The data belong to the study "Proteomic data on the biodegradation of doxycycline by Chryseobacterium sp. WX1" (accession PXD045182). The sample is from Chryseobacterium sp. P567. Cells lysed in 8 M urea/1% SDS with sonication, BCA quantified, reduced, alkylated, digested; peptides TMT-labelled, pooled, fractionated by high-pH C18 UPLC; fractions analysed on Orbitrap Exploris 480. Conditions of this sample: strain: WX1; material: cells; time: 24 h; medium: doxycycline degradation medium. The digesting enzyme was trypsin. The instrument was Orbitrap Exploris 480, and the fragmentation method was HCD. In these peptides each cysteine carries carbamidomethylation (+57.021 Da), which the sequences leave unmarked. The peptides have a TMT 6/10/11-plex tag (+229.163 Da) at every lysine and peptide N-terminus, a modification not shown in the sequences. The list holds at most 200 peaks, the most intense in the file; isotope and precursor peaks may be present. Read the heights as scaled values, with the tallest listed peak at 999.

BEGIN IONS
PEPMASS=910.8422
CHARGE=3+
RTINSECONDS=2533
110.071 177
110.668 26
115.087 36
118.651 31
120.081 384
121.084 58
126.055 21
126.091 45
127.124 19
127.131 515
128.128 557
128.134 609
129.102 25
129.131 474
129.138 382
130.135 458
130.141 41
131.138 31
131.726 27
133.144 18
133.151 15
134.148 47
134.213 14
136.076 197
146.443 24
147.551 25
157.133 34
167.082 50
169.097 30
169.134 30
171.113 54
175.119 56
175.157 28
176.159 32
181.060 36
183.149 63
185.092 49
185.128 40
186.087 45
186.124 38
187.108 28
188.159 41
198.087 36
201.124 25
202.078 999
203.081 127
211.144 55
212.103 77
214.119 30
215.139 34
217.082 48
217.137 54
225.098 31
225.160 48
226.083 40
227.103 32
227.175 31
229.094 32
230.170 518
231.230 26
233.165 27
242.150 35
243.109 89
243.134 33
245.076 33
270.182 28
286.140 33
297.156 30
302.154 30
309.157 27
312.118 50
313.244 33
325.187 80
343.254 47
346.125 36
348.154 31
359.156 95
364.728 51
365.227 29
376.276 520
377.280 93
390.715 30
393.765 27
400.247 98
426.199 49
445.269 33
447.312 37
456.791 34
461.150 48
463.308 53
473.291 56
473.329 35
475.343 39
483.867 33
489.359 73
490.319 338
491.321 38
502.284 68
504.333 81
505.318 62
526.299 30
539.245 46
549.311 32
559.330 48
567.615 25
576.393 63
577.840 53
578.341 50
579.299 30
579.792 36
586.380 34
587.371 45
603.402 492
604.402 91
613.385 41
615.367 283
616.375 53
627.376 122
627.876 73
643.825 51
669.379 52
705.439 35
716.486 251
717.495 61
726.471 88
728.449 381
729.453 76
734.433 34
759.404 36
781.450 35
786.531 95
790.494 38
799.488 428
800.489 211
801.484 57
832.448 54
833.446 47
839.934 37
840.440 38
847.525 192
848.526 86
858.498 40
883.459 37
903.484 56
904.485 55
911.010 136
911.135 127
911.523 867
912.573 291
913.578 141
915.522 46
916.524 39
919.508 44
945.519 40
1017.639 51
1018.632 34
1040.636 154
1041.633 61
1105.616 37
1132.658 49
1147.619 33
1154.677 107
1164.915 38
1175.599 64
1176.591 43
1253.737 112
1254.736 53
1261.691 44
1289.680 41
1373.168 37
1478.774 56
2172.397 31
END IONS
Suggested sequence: TGNLIAIQNVTDEDGLMIINK
Probability correct: 99%
Elemental formula: C113[13C]8H206N28[15N]2O38S; Calculated mass: 2729.5039 Da; Share of listed intensity explained: 51%; Cleavages seen: 16 of 20; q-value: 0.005; Order not shown by the fragments: T1-N3, T11-D12, G15-L16
Peak annotations: 376.276 [y1], 490.319 [y2], 603.402 [y3], 716.486 [y4], 847.525 [y5], 1017.639 [y7], 1132.658 [y8], 1261.691 [y9], 502.284 [b3], 615.367 [b4], 728.449 [b5], 799.488 [b6], 912.573 [b7], 1040.636 [b8], 1154.677 [b9], 1253.737 [b10], 473.291 [y2-NH3], 586.380 [y3-NH3], 587.371 [a4], 286.140 [int DGL], 302.154 [int GLM], 346.125 [int TDE], 461.150 [int TDED], 230.170 [whole tag], 127.124 [tag reporter], 127.131 [tag reporter], 128.128 [tag reporter], 128.134 [tag reporter], 129.131 [tag reporter], 129.138 [tag reporter], 130.135 [tag reporter], 130.141 [tag reporter], 131.138 [tag reporter], 377.280 [y1 isotope], 491.321 [y2 isotope], 604.402 [y3 isotope], 616.375 [b4 isotope], 717.495 [y4 isotope], 729.453 [b5 isotope], 800.489 [b6 isotope], 848.526 [y5 isotope], 913.578 [b7 isotope], 1041.633 [b8 isotope], 1254.736 [b10 isotope]